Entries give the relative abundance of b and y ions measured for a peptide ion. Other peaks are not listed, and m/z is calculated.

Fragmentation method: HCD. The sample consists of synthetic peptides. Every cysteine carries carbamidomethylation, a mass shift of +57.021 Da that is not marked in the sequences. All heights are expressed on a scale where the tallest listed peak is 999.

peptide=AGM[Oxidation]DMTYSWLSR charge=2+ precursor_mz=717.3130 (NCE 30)
```
    129.066/20 <b2>
    175.119/120 <y1>
    262.151/240 <y2>
    276.101/130 <b3>
    375.235/190 <y3>
    391.128/190 <b4>
    522.169/80 <b5>
    561.314/210 <y4>
    623.216/20 <b6>
    648.346/450 <y5>
    653.284/20 <y10(2+)>
    786.280/10 <b7>
    811.410/669 <y6>
    912.457/999 <y7>
    1043.498/390 <y8>
    1158.525/589 <y9>
    1305.560/10 <y10>
```

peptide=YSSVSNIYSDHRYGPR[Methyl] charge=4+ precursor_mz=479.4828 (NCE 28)
```
    189.135/20 <y1>
    251.103/60 <b2>
    343.209/10 <y3>
    388.856/50 <y9(3+)>
    400.220/619 <y6(2+)>
    457.733/30 <y7(2+)>
    493.576/20 <y12(3+)>
    501.249/420 <y8(2+)>
    526.599/10 <y13(3+)>
    582.781/999 <y9(2+)>
    584.620/10 <y15(3+)>
    638.278/40 <b6>
    639.323/150 <y10(2+)>
    696.344/120 <y11(2+)>
    739.860/549 <y12(2+)>
    751.362/10 <b7>
    789.395/70 <y13(2+)>
```

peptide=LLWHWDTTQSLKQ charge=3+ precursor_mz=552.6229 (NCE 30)
```
    147.076/460 <y1>
    227.175/599 <b2>
    238.147/40 <y4(2+)>
    275.171/919 <y2>
    302.177/80 <y5(2+)>
    352.701/120 <y6(2+)>
    388.255/260 <y3>
    403.224/10 <y7(2+)>
    413.255/20 <b3>
    426.214/110 <b6(2+)>
    475.287/999 <y4>
    476.737/120 <b7(2+)>
    527.261/50 <b8(2+)>
    550.314/180 <b4>
    591.291/40 <b9(2+)>
    603.346/549 <y5>
    622.307/440 <y10(2+)>
    634.807/30 <b10(2+)>
    704.394/210 <y6>
    715.347/719 <y11(2+)>
    736.393/100 <b5>
    771.889/280 <y12(2+)>
    805.441/120 <y7>
    851.420/240 <b6>
    920.468/110 <y8>
    952.468/240 <b7>
    1053.515/70 <b8>
    1106.548/310 <y9>
    1181.574/20 <b9>
    1243.607/30 <y10>
    1268.606/50 <b10>
    1381.690/20 <b11>
```

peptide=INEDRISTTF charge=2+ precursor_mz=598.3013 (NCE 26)
```
    166.086/879 <y1>
    228.134/450 <b2>
    267.134/779 <y2>
    357.177/70 <b3>
    368.182/90 <y3>
    414.714/60 <b7(2+)>
    455.214/50 <y4>
    465.238/60 <b8(2+)>
    484.738/40 <y8(2+)>
    515.762/170 <b9(2+)>
    541.759/90 <y9(2+)>
    568.298/30 <y5>
    628.305/110 <b5>
    724.399/80 <y6>
    741.389/310 <b6>
    828.421/360 <b7>
    839.426/270 <y7>
    929.469/809 <b8>
    968.468/999 <y8>
    1030.516/689 <b9>
    1082.511/859 <y9>
```

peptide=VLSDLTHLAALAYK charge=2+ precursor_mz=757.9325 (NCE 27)
```
    147.113/160 <y1>
    213.160/260 <b2>
    300.192/40 <b3>
    310.176/310 <y2>
    381.213/220 <y3>
    415.219/170 <b4>
    443.761/40 <y8(2+)>
    494.297/130 <y4>
    511.287/40 <b10(2+)>
    528.303/50 <b5>
    550.827/110 <y10(2+)>
    565.334/110 <y5>
    567.830/30 <b11(2+)>
    603.348/50 <b12(2+)>
    608.340/160 <y11(2+)>
    629.350/40 <b6>
    636.372/220 <y6>
    651.856/999 <y12(2+)>
    708.398/450 <y13(2+)>
    749.456/310 <y7>
    766.409/90 <b7>
    879.493/140 <b8>
    886.515/380 <y8>
    950.531/110 <b9>
    987.562/420 <y9>
    1021.568/190 <b10>
    1100.646/80 <y10>
    1134.652/190 <b11>
    1205.689/320 <b12>
    1215.673/80 <y11>
    1302.705/430 <y12>
    1368.752/110 <b13>
    1415.789/20 <y13>
```

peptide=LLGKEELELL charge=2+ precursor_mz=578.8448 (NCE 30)
```
    132.102/300 <y1>
    227.175/190 <b2>
    245.186/440 <y2>
    284.197/30 <b3>
    392.234/30 <b7(2+)>
    456.755/120 <b8(2+)>
    541.334/40 <b5>
    670.377/100 <b6>
    783.461/140 <b7>
    912.504/999 <b8>
    930.514/290 <y8>
    1025.588/200 <b9>
    1043.598/60 <y9>
```

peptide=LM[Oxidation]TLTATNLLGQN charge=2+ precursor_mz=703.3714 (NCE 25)
```
    133.061/229 <y1>
    261.127/468 <b2>
    318.141/791 <y3>
    362.174/250 <b3>
    431.225/416 <y4>
    475.258/198 <b4>
    544.309/146 <y5>
    576.306/198 <b5>
    647.343/208 <b6>
    658.352/208 <y6>
    748.391/125 <b7>
    759.400/135 <y7>
    830.437/94 <y8>
    862.434/614 <b8>
    931.484/146 <y9>
    975.518/999 <b9>
    1088.602/344 <b10>
    1145.616/114 <y11>
    1273.682/42 <b12>
```

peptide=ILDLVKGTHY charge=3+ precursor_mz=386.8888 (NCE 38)
```
    182.081/140 <y1>
    227.175/50 <b2>
    303.156/70 <y5(2+)>
    319.140/999 <y2>
    342.202/380 <b3>
    352.690/70 <y6(2+)>
    409.232/60 <y7(2+)>
    420.188/170 <y3>
    466.745/80 <y8(2+)>
    477.209/579 <y4>
    523.287/190 <y9(2+)>
    605.304/919 <y5>
    704.373/360 <y6>
    817.457/100 <y7>
    932.484/120 <y8>
```

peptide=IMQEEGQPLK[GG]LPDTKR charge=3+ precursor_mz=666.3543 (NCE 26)
```
    175.119/40 <y1>
    245.132/250 <b2>
    308.674/50 <y5(2+)>
    365.216/20 <y6(2+)>
    373.190/110 <b3>
    404.262/50 <y3>
    486.285/50 <y7(2+)>
    502.233/60 <b4>
    591.354/490 <y9(2+)>
    616.341/380 <y5>
    631.276/30 <b5>
    634.819/30 <b10(2+)>
    655.383/30 <y10(2+)>
    683.894/250 <y11(2+)>
    688.297/20 <b6>
    729.425/170 <y6>
    748.415/300 <y12(2+)>
    812.936/649 <y13(2+)>
    816.356/60 <b7>
    876.966/999 <y14(2+)>
    942.486/420 <y15(2+)>
    971.563/80 <y7>
    1181.700/170 <y9>
```

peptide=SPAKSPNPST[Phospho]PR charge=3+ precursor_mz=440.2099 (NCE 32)
```
    175.119/110 <y1>
    185.092/160 <b2>
    256.129/60 <b3>
    272.172/999 <y2>
    284.658/70 <b6(2+)>
    319.139/270 <y5(2+)>
    384.224/130 <b4>
    471.256/130 <b5>
    540.218/60 <y4>
    567.769/50 <y10(2+)>
    637.271/430 <y5>
    682.352/60 <b7>
```

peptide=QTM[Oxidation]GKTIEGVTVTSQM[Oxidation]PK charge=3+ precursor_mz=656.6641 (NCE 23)
```
    230.114/54 <b2>
    244.166/81 <y2>
    391.201/54 <y3>
    403.707/54 <y7(2+)>
    454.231/135 <y8(2+)>
    519.260/108 <y4>
    531.268/189 <b10(2+)>
    532.276/27 <y10(2+)>
    581.792/324 <b11(2+)>
    606.292/351 <y5>
    631.326/81 <b12(2+)>
    681.850/81 <b13(2+)>
    707.339/999 <y6>
    806.408/351 <y7>
    862.913/81 <b16(2+)>
    869.939/54 <y16(2+)>
    907.455/486 <y8>
    962.461/54 <b9>
    1061.530/108 <b10>
    1063.545/81 <y10>
```

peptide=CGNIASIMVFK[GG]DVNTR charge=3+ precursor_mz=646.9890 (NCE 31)
```
    175.119/100 <y1>
    218.059/180 <b2>
    276.167/80 <y2>
    332.102/430 <b3>
    390.210/220 <y3>
    423.725/140 <y6(2+)>
    445.186/130 <b4>
    489.278/220 <y4>
    497.259/500 <y7(2+)>
    516.224/90 <b5>
    546.793/240 <y8(2+)>
    603.255/100 <b6>
    604.305/759 <y5>
    612.314/170 <y9(2+)>
    712.372/80 <y11(2+)>
    716.340/140 <b7>
    747.890/150 <y12(2+)>
    804.432/50 <y13(2+)>
    846.443/609 <y6>
    946.448/40 <b9>
    993.511/999 <y7>
    1223.620/210 <y9>
    1336.704/50 <y10>
```

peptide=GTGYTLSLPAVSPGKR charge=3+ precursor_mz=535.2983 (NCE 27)
```
    159.076/240 <b2>
    175.119/70 <y1>
    216.098/20 <b3>
    229.148/30 <y4(2+)>
    272.664/50 <y5(2+)>
    322.198/20 <y6(2+)>
    357.716/10 <y7(2+)>
    379.161/60 <b4>
    406.243/869 <y8(2+)>
    457.288/150 <y4>
    462.785/210 <y9(2+)>
    480.209/30 <b5>
    506.301/539 <y10(2+)>
    544.320/230 <y5>
    562.843/539 <y11(2+)>
    613.367/749 <y12(2+)>
    643.389/100 <y6>
    694.898/150 <y13(2+)>
    714.426/150 <y7>
    723.409/659 <y14(2+)>
    811.478/999 <y8>
    924.562/70 <y9>
    1011.595/140 <y10>
    1124.679/20 <y11>
```

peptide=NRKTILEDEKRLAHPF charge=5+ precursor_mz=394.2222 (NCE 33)
```
    166.086/120 <y1>
    250.651/70 <b4(2+)>
    263.139/999 <y2>
    271.151/80 <b2>
    307.193/60 <b5(2+)>
    333.191/20 <y8(3+)>
    363.735/20 <b6(2+)>
    370.714/10 <y6(2+)>
    399.246/240 <b3>
    428.256/10 <b7(2+)>
    434.761/40 <y7(2+)>
    485.769/40 <b8(2+)>
    499.283/40 <y8(2+)>
    500.294/110 <b4>
    556.796/40 <y9(2+)>
    568.988/20 <b14(3+)>
    584.319/10 <y5>
    613.378/90 <b5>
    621.317/60 <y10(2+)>
    677.859/40 <y11(2+)>
```